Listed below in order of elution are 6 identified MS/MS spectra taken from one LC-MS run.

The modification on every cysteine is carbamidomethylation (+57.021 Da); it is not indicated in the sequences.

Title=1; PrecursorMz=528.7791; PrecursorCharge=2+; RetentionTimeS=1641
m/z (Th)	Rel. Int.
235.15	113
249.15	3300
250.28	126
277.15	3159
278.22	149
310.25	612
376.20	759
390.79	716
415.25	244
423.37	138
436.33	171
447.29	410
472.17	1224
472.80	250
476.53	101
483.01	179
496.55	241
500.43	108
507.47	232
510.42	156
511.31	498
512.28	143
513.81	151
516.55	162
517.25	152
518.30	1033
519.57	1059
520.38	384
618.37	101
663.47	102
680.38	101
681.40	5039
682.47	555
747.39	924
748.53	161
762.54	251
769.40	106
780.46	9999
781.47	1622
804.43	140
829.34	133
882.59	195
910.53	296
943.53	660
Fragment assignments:
a2: 249.15
b2: 277.15
y2: 310.25
b3: 376.20
y6^2: 390.79
y3: 447.29
y7^2: 472.17
a4: 511.31
y4: 518.30
prec-H2O^2: 519.57
y5: 681.40
y5+i: 682.47
b6: 747.39
b6+i: 748.53
y6-H2O: 762.54
y6: 780.46
y6+i: 781.47
b7: 910.53
y7: 943.53
Best match: LYVYAHYK (confidence 99%)
Calculated mass: 1055.5440 Da
Share of listed intensity explained: 89%
Backbone bonds with an ion: 7 of 7
Species: Staphylococcus aureus

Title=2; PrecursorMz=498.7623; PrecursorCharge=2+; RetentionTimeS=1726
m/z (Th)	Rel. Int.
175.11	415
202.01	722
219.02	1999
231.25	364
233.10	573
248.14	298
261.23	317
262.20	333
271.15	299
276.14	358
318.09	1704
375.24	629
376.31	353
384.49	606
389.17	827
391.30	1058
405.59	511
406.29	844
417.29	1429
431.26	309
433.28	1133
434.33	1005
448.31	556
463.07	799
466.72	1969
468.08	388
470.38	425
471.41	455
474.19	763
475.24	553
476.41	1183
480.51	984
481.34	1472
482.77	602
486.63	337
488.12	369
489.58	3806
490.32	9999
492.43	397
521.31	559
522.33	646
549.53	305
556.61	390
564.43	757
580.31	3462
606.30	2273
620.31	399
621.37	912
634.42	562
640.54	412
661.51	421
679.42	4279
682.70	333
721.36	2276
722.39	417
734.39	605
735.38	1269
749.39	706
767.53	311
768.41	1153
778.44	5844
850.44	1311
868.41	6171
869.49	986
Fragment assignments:
b2: 219.02
y2-NH3: 231.25
y2: 248.14
b3: 318.09
b4: 417.29
y4: 433.28
prec-H2O^2: 489.58
b5: 564.43
y5: 580.31
b6: 621.37
y6: 679.42
a7: 721.36
b7: 749.39
y7: 778.44
b8: 850.44
Best match: AM[+15.9949]VVFGQTK (confidence 99%)
Calculated mass: 995.5110 Da
Share of listed intensity explained: 39%
Backbone bonds with an ion: 7 of 8
Species: Staphylococcus aureus

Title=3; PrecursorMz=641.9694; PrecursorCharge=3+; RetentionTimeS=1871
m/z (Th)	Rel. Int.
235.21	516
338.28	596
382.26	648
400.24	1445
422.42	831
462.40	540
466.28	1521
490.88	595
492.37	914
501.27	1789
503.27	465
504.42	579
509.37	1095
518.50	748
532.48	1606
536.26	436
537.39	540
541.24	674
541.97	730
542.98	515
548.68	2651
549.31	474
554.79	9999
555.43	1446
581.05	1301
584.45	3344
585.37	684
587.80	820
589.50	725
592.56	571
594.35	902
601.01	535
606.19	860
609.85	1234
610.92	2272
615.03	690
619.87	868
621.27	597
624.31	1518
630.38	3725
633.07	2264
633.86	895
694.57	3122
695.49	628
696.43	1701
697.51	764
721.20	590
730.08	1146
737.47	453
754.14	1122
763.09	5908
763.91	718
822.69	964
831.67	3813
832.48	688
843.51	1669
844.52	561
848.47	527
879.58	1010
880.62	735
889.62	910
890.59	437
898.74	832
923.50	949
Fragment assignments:
a2: 235.21
b3-H2O: 382.26
b3: 400.24
y6^2: 422.42
b8^2: 462.40
y3: 466.28
b9^2: 490.88
y8-H2O^2: 492.37
y8^2: 501.27
b10-H2O^2: 532.48
b4: 537.39
y14^3: 554.79
y10^2: 594.35
b11^2: 615.03
b5: 624.31
y12^2: 694.57
y5: 696.43
y5+i: 697.51
b13^2: 730.08
b6: 737.47
y13^2: 763.09
y14^2: 831.67
y6: 843.51
y6+i: 844.52
b15^2: 889.62
b8: 923.50
Best match: YVHHSLGEGTFDDYRK (confidence 99%)
Calculated mass: 1922.8911 Da
Share of listed intensity explained: 53%
Backbone bonds with an ion: 11 of 15
Species: Staphylococcus aureus

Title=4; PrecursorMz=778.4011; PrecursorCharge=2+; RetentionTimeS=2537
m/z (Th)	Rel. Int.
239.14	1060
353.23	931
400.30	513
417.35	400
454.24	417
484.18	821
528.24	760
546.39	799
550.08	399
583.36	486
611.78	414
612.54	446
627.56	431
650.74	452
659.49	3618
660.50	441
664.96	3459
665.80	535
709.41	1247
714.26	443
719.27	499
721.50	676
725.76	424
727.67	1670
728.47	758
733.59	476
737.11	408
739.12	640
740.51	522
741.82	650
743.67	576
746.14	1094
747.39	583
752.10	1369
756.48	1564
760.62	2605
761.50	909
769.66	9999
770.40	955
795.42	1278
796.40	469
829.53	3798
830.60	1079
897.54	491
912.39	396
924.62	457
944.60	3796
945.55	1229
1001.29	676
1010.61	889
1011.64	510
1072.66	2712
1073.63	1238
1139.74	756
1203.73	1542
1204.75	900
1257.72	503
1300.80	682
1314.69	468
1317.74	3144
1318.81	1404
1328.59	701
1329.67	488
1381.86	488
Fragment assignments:
b2: 239.14
b3: 353.23
y3-NH3: 400.30
y3: 417.35
b4: 484.18
y4: 546.39
y5: 659.49
y5+i: 660.50
b6-H2O: 709.41
a7: 756.48
prec-H2O^2: 769.66
y7: 829.53
y7+i: 830.60
b8: 897.54
y8: 944.60
y8+i: 945.55
b9: 1010.61
b9+i: 1011.64
y9: 1072.66
y9+i: 1073.63
b10: 1139.74
y10: 1203.73
y10+i: 1204.75
y11-NH3: 1300.80
y11: 1317.74
y11+i: 1318.81
b12: 1381.86
Best match: THNMKDGIIELER (confidence 99%)
Calculated mass: 1554.7824 Da
Share of listed intensity explained: 62%
Backbone bonds with an ion: 9 of 12
Species: Staphylococcus aureus

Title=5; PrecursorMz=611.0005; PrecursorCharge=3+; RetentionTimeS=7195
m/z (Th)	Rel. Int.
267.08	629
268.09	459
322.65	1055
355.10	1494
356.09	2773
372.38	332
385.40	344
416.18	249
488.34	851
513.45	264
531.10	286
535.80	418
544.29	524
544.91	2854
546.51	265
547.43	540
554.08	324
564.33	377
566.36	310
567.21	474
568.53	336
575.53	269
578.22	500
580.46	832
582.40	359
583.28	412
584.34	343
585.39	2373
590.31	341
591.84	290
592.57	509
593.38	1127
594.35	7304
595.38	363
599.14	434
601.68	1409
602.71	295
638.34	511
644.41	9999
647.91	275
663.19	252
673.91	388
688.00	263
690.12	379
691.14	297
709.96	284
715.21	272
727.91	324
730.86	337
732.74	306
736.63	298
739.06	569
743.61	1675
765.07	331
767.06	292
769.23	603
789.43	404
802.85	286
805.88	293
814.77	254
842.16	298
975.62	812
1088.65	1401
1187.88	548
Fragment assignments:
y5^2: 322.65
b9^2: 488.34
b10^2: 544.91
y4: 547.43
b11-H2O^2: 585.39
b11^2: 594.35
y5: 644.41
y6: 743.61
b9: 975.62
b10: 1088.65
b11: 1187.88
Best match: RFSIEGVDALVPMLQR (confidence 99%)
Calculated mass: 1829.9822 Da
Share of listed intensity explained: 54%
Backbone bonds with an ion: 4 of 15
Species: Staphylococcus aureus

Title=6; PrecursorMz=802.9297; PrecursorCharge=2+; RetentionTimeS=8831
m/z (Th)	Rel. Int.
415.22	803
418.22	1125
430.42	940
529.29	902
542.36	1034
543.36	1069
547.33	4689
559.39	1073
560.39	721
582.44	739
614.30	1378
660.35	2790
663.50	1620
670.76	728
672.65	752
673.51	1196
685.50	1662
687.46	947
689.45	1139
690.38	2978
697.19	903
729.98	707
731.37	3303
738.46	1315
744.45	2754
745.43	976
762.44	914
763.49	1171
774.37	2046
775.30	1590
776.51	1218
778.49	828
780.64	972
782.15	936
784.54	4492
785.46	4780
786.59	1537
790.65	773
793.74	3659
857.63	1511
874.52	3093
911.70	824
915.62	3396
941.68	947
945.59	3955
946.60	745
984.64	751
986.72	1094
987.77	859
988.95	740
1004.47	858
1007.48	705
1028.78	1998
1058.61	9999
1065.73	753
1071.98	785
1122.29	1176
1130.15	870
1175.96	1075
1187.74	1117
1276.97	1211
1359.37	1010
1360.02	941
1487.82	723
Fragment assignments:
y4: 418.22
y5-H2O: 529.29
y5: 547.33
b5-H2O: 559.39
y6: 660.35
b6-NH3: 673.51
b6: 690.38
y7: 731.37
b14^2: 744.45
b7-H2O or y8-NH3: 785.46
prec-H2O^2: 793.74
b8: 874.52
y9: 915.62
b9: 945.59
b9+i: 946.60
y10: 1028.78
b10: 1058.61
b11: 1187.74
b14: 1487.82
Best match: DNVTFILAAIEGDKV (confidence 99%)
Calculated mass: 1603.8457 Da
Share of listed intensity explained: 52%
Backbone bonds with an ion: 7 of 14
Species: Staphylococcus aureus

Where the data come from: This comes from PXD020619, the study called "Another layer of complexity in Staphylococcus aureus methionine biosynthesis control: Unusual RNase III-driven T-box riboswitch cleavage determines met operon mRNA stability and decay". This sample is of Staphylococcus aureus subsp. aureus str. Newman origin. Sample conditions: strain: Newman; material: cells; medium: chemically defined medium without methionine; treatment: methionine addition after methionine deprivation; dose: 10 mM methionine; time: 60 min after methionine addition; method: Orbitrap Elite, label-free. The protein sample was treated with trypsin for digestion. For these spectra the fragmentation method was CID. Fragment tolerance: 0.5 m/z.